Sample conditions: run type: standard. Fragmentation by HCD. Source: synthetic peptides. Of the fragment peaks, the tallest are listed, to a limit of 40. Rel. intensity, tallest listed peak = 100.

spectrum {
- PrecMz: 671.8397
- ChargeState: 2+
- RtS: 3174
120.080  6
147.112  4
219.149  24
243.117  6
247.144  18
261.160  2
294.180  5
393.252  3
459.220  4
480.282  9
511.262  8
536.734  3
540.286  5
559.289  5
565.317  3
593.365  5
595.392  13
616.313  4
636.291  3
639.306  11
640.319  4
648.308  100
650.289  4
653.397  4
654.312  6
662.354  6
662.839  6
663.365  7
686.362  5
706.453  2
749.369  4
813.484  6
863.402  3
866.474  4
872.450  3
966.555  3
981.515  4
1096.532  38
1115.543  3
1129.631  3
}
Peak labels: 120.080 Imm-F, 147.112 y1, 219.149 a2, 247.144 b2, 294.180 y2, 393.252 y3, 480.282 y4, 593.365 y5, 662.839 precursor-H2O²⁺, 706.453 y6, 863.402 b7, 866.474 y7, 981.515 y8, 1096.532 y9
Call: FVDDC[+57.0215]LLSVFK, confident
Chemical formula: C62H95N13O18S
Monoisotopic mass: 1341.6639 Da
Precursor mass error: +0.7 ppm
Cleavages seen: 9 of 10
Neutral mass: 1341.665 Da
Order taken from the database: F1-V2